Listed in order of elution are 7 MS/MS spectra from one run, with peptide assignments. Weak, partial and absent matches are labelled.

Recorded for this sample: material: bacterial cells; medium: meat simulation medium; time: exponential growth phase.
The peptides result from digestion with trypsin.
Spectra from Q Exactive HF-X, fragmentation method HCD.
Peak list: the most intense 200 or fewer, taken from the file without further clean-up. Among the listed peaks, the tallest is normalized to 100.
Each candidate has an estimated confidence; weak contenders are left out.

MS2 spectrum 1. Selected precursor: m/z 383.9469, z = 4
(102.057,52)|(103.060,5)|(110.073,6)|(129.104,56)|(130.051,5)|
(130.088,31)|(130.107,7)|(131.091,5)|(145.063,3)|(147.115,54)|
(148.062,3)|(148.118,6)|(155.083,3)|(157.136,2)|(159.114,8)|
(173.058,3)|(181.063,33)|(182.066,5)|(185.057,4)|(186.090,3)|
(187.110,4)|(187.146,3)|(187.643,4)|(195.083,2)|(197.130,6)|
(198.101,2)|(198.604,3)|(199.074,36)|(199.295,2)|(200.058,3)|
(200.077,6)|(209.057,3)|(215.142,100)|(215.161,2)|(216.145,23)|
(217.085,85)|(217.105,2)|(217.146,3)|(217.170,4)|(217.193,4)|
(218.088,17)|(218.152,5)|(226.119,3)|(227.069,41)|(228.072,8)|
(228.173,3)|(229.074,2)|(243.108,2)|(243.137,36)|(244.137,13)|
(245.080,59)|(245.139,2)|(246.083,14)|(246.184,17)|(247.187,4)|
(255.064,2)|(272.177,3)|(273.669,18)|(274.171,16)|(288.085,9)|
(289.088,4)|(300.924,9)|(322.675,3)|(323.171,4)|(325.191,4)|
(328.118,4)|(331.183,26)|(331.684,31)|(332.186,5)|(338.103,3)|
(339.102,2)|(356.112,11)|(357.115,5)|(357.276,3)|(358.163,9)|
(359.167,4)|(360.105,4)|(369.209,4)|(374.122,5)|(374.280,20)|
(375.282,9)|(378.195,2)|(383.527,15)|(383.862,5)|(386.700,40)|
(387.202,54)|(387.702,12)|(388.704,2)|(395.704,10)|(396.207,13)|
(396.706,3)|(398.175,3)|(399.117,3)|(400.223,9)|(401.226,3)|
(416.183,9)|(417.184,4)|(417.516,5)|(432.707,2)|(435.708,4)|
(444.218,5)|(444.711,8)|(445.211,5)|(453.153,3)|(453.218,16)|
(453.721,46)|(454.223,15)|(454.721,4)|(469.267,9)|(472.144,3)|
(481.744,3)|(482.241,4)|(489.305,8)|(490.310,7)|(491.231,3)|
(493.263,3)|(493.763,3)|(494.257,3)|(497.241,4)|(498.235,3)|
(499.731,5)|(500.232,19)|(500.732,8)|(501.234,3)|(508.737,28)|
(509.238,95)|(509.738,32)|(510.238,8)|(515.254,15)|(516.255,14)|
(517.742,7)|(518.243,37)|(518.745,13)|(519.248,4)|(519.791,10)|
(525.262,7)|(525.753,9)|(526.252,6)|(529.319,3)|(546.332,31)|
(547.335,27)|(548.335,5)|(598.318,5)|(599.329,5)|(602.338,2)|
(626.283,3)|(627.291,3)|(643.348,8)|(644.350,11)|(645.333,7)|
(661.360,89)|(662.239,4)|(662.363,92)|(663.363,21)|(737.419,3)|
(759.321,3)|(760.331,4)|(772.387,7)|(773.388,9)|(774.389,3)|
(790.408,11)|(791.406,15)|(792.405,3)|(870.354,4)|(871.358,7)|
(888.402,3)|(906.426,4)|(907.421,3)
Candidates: unidentified
Measured neutral mass: 1531.758 Da

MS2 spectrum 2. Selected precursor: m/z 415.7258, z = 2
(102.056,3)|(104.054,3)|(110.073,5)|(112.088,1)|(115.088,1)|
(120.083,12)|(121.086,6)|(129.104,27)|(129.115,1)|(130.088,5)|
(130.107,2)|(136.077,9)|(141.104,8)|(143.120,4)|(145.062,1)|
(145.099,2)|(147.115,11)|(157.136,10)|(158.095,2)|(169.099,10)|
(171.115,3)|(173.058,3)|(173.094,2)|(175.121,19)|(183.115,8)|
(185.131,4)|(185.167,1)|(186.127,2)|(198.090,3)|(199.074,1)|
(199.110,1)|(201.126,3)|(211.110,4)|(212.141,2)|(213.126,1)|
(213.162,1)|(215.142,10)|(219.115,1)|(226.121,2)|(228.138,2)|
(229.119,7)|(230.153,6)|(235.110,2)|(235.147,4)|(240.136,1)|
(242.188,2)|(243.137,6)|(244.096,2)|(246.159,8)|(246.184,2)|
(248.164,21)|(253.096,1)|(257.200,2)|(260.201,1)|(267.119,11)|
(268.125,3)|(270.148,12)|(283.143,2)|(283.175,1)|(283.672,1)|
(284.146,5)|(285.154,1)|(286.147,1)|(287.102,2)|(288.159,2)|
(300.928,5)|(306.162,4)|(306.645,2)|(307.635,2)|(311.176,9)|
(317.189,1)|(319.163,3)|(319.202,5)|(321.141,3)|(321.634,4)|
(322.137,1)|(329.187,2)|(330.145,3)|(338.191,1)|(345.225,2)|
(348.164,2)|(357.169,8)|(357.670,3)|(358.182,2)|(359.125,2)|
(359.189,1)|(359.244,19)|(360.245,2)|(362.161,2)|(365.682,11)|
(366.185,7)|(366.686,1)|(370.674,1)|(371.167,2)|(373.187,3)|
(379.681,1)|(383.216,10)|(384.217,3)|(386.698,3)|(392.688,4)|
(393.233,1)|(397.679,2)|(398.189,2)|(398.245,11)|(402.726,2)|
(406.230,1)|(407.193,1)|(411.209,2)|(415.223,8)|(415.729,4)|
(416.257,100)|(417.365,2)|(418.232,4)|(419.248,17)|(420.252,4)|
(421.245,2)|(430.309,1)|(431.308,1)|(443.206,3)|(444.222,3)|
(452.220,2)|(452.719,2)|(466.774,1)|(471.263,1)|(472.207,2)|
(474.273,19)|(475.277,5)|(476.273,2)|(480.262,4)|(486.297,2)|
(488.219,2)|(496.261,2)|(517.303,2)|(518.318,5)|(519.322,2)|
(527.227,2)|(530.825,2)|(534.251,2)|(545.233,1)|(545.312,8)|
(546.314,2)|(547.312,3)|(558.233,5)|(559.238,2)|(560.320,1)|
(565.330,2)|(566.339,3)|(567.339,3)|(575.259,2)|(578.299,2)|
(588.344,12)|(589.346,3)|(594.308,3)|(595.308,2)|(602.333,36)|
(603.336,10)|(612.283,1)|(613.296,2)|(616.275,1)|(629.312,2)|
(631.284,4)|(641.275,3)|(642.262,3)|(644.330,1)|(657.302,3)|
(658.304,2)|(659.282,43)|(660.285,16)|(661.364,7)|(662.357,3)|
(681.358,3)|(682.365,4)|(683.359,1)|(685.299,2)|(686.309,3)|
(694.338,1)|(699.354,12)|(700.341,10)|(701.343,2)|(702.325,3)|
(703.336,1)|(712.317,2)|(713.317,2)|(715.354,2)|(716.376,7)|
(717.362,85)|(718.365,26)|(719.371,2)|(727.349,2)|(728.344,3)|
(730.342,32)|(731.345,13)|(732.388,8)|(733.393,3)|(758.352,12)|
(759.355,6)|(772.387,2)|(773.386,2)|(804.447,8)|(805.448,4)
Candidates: not identified
Measured neutral mass: 829.437 Da

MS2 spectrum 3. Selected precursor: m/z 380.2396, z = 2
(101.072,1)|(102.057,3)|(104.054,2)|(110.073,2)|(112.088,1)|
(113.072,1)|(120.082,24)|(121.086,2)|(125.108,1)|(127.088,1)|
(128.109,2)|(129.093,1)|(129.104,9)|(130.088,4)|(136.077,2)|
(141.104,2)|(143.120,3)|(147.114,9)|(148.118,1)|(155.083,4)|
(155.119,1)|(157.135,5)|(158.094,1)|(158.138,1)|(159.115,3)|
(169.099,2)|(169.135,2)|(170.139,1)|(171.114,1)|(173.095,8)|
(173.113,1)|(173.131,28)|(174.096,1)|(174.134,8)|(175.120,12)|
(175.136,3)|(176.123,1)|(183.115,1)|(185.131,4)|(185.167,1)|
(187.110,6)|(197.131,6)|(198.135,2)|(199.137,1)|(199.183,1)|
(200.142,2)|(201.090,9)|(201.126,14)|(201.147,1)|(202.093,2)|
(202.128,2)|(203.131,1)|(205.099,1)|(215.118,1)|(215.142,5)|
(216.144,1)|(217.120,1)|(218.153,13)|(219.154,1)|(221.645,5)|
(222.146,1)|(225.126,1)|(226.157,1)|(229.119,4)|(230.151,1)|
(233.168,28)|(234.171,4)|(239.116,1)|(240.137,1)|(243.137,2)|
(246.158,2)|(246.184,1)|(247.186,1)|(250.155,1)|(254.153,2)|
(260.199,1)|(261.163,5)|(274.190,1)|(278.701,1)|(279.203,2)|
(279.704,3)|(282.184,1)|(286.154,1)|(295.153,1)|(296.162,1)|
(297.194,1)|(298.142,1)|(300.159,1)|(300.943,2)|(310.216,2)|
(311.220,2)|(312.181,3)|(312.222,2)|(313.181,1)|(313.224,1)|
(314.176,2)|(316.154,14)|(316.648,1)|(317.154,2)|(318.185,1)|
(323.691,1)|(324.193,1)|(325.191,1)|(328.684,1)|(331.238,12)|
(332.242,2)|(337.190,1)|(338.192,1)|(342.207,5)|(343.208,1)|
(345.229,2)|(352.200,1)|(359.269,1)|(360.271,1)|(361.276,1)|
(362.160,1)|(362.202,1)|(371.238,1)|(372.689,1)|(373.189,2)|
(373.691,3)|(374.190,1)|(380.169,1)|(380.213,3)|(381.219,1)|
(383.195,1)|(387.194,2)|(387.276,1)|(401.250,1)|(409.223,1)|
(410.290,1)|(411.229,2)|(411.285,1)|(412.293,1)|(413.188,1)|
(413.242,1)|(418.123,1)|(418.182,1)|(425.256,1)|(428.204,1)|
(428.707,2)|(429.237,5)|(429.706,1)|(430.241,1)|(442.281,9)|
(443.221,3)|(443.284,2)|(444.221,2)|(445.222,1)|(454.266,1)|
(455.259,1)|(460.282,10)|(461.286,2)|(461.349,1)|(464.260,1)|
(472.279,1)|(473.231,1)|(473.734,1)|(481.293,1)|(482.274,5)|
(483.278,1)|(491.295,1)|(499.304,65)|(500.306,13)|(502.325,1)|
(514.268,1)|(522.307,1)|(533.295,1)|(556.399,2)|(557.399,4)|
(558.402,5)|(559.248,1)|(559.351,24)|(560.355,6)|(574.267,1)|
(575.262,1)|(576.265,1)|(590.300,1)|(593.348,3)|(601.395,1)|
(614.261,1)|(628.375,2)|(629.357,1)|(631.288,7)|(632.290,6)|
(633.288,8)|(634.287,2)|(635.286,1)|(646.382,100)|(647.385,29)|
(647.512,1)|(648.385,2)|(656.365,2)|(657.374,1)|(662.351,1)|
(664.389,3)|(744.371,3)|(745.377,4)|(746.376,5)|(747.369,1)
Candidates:
- ISVELAK (confidence 95%)
Mods: none
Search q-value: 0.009
Measured neutral mass: 758.465 Da
What each peak is: 147.114 -> y1 | 218.153 -> y2 | 331.238 -> y3 | 460.282 -> y4 | 559.351 -> y5 | 646.382 -> y6 | 201.126 -> b2 | 429.237 -> b4 | 129.104 -> y1-H2O | 130.088 -> y1-NH3 | 200.142 -> y2-H2O | 313.224 -> y3-H2O | 628.375 -> y6-H2O | 629.357 -> y6-NH3 | 183.115 -> b2-H2O | 282.184 -> b3-H2O | 411.229 -> b4-H2O | 173.131 -> a2 | 296.162 -> internal ELA-H2O | 298.142 -> internal SVE-H2O | 314.176 -> internal ELA | 316.154 -> internal SVE | 324.193 -> internal VEL-H2O | 342.207 -> internal VEL | 413.242 -> internal VELA | 102.057 -> immonium E | 148.118 -> y1 13C | 174.134 -> a2 13C | 201.147 -> y2-H2O 13C | 202.128 -> b2 13C | 219.154 -> y2 13C | 317.154 -> internal SVE 13C | 332.242 -> y3 13C | 343.208 -> internal VEL 13C | 430.241 -> b4 13C | 461.286 -> y4 13C | 560.355 -> y5 13C | 647.385 -> y6 13C | 648.385 -> y6 13C2
Probably co-isolated: IFGPVAR, charge 2, m/z 380.23; its peaks: 175.120 -> y1 | 246.158 -> y2 | 261.163 -> b2 | 318.185 -> b3 | 345.229 -> y3 | 442.281 -> y4 | 499.304 -> y5

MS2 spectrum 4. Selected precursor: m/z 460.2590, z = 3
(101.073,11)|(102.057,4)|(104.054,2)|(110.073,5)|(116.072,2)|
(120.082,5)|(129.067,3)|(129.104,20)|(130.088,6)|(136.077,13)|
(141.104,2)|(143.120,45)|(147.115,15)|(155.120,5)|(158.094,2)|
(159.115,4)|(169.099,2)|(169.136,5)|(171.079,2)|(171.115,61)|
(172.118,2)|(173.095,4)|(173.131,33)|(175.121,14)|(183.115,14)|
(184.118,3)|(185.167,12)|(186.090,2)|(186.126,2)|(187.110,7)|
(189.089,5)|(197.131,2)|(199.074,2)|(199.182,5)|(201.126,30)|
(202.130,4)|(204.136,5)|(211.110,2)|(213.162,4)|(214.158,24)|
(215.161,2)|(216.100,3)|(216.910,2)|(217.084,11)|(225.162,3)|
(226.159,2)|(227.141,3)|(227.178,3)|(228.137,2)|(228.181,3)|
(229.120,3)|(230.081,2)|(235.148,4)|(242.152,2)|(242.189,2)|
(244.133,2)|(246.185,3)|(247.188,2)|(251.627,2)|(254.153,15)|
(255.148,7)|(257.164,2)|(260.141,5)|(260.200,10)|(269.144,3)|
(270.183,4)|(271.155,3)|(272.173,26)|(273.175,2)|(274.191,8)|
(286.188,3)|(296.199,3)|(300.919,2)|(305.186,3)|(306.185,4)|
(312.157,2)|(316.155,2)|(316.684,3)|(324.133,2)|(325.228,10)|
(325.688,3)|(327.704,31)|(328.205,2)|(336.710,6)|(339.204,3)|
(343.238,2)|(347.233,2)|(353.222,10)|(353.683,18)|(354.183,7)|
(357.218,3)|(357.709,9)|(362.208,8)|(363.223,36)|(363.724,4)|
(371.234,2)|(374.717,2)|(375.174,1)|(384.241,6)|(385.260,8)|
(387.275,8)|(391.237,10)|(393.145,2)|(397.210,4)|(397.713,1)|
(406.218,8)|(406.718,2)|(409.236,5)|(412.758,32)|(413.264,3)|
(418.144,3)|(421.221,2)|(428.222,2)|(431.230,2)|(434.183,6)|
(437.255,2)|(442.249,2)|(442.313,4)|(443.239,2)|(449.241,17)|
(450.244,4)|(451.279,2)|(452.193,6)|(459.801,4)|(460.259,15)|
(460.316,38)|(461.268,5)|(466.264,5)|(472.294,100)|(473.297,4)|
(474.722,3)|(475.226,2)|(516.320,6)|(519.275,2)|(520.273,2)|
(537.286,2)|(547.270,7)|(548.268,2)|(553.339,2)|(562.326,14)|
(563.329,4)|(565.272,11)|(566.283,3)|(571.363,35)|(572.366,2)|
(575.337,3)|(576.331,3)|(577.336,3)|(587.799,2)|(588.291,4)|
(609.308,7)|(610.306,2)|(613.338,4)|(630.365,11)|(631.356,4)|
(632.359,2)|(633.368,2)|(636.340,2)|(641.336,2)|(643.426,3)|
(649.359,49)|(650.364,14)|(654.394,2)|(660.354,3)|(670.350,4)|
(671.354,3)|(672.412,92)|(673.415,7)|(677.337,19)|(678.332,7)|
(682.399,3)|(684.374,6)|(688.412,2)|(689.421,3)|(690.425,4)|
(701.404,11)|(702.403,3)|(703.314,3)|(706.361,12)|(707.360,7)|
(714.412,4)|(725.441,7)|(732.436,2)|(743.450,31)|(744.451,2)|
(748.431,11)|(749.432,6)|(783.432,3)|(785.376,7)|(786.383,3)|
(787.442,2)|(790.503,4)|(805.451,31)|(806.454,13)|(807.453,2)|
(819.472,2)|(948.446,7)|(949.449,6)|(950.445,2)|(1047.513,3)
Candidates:
- EGHQIIANEIVR (confidence 90%)
Mods: none
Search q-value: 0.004
Measured neutral mass: 1377.755 Da
What each peak is: 175.121 -> y1 | 274.191 -> y2 | 387.275 -> y3 | 516.320 -> y4 | 630.365 -> y5 | 701.404 -> y6 | 324.133 -> b3 | 452.193 -> b4 | 158.094 -> y1-NH3 | 257.164 -> y2-NH3 | 613.338 -> y5-NH3 | 684.374 -> y6-NH3 | 434.183 -> b4-H2O | 547.270 -> b5-H2O | 660.354 -> b6-H2O | 102.057 -> a1 | 460.259 -> precursor+++ | 101.073 -> immonium Q | 110.073 -> immonium H | 548.268 -> b5-H2O 13C | 702.403 -> y6 13C
Probably co-isolated: LGVSLSGTGK, charge 2, m/z 459.77; its peaks: 147.115 -> y1 | 171.115 -> b2 | 204.136 -> y2 | 270.183 -> b3 | 305.186 -> y3 | 357.218 -> b4 | 362.208 -> y4 | 449.241 -> y5 | 562.326 -> y6 | 649.359 -> y7 | 748.431 -> y8 | 805.451 -> y9

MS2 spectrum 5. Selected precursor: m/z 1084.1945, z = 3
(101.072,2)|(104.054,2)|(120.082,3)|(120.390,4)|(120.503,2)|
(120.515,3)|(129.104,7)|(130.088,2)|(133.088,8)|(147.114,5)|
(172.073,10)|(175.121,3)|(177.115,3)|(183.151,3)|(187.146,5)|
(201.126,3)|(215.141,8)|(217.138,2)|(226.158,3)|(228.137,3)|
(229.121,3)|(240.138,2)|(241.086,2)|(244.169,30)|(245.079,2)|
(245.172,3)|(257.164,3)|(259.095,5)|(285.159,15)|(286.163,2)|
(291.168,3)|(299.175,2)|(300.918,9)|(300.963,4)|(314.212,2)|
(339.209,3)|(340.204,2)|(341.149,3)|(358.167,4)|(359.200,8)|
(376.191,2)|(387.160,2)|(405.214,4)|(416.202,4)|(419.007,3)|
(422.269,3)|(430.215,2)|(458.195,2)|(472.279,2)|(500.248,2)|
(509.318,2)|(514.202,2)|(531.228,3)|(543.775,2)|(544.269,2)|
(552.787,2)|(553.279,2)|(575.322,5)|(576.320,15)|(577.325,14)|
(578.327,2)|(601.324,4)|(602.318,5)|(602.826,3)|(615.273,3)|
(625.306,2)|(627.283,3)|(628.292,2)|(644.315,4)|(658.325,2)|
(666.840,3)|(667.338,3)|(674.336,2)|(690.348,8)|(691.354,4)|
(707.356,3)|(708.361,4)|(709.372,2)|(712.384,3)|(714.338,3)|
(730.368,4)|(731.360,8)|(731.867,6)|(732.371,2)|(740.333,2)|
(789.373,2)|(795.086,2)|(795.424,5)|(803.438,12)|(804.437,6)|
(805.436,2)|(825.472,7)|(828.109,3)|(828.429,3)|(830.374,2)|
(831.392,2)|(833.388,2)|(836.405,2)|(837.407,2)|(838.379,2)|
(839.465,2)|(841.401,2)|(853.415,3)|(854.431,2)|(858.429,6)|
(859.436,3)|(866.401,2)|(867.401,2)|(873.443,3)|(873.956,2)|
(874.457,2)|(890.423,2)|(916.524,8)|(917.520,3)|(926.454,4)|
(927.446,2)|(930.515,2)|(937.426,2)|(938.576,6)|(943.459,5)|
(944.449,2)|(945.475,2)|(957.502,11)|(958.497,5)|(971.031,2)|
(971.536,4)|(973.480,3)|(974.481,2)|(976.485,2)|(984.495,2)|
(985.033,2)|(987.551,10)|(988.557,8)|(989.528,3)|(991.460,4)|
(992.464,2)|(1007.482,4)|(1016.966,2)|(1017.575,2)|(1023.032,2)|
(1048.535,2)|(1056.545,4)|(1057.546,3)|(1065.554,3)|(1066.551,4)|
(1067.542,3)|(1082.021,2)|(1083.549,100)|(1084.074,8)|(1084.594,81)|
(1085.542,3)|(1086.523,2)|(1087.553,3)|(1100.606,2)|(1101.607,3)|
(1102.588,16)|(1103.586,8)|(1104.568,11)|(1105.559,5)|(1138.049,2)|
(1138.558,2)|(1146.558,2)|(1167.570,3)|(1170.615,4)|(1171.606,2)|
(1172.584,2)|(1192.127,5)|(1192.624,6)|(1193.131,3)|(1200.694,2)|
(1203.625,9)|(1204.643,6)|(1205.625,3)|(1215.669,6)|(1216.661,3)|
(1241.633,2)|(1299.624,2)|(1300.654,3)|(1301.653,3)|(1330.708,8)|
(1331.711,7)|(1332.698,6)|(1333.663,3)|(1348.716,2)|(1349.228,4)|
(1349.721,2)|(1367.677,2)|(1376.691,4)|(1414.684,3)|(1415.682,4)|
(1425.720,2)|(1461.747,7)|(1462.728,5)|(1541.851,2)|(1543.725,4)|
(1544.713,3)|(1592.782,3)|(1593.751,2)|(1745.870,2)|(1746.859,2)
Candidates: unknown
Measured neutral mass: 3249.562 Da

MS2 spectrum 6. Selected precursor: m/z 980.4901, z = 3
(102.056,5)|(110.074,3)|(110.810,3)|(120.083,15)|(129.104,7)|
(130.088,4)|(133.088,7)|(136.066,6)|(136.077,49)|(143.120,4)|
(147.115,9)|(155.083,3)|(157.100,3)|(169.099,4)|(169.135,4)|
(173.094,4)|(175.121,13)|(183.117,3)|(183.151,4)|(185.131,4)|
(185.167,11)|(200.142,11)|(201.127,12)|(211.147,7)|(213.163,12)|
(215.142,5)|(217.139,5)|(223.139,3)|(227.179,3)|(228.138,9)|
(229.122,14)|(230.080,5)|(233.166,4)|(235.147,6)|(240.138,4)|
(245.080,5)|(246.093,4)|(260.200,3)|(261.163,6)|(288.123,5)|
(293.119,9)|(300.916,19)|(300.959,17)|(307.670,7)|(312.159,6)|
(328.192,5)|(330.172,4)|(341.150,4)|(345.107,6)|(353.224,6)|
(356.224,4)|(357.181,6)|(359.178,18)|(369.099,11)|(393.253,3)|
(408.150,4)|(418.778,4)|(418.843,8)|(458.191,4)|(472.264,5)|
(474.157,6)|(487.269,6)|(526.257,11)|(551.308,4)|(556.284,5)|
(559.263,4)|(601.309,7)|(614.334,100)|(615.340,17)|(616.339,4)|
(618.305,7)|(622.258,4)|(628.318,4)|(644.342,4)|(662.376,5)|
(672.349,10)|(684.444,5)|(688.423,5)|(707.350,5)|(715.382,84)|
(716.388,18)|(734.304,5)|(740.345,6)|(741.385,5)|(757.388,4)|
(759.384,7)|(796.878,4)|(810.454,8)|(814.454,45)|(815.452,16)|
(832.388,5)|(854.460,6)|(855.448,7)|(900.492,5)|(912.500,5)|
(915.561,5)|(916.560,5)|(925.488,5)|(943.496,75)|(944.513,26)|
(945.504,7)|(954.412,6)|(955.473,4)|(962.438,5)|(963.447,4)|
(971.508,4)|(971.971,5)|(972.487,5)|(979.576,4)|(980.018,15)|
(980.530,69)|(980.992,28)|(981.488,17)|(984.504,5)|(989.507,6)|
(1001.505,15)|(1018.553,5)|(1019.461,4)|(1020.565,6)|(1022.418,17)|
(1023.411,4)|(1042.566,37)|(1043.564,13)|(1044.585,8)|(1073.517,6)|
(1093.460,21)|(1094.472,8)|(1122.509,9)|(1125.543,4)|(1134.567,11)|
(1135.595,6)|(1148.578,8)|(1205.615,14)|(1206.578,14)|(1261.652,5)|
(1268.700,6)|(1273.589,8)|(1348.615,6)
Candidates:
- LMNLEASLEFLNDDEYVEVTPENVR (confidence 90%)
Mods: none
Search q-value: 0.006
Measured neutral mass: 2938.448 Da
What each peak is: 175.121 -> y1 | 614.334 -> y5 | 307.670 -> y5++ | 715.382 -> y6 | 814.454 -> y7 | 943.496 -> y8 | 1042.566 -> y9 | 359.178 -> b3 | 472.264 -> b4 | 601.309 -> b5 | 672.349 -> b6 | 759.384 -> b7 | 1001.505 -> b9 | 1148.578 -> b10 | 1261.652 -> b11 | 925.488 -> y8-H2O | 1125.543 -> y19-H2O++ | 854.460 -> b8-H2O | 855.448 -> b8-NH3 | 217.139 -> a2 | 183.117 -> internal SL-H2O | 200.142 -> internal NL-CO | 201.127 -> internal SL | 228.138 -> internal NL | 229.122 -> internal VE | 230.080 -> internal ND | 233.166 -> internal FL-CO | 245.080 -> internal DE | 246.093 -> internal MN | 261.163 -> internal FL | 288.123 -> internal EAS | 293.119 -> internal EY | 312.159 -> internal SLE-H2O | 328.192 -> internal VEV | 330.172 -> internal SLE | 341.150 -> internal PEN | 345.107 -> internal NDD | 357.181 -> internal NLE | 458.191 -> internal LNDD | 102.056 -> immonium E | 120.083 -> immonium F | 136.077 -> immonium Y | 615.340 -> y5 13C | 616.339 -> y5 13C2 | 716.388 -> y6 13C | 815.452 -> y7 13C | 1043.564 -> y9 13C

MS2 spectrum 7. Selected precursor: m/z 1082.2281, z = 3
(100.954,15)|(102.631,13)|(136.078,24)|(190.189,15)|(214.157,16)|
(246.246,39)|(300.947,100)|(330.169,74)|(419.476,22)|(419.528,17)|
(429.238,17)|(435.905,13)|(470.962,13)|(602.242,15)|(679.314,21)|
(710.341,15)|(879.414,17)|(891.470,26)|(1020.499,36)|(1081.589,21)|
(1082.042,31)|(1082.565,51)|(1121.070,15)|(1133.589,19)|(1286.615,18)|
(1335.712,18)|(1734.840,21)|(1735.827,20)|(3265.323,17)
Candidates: no confident match
Measured neutral mass: 3243.662 Da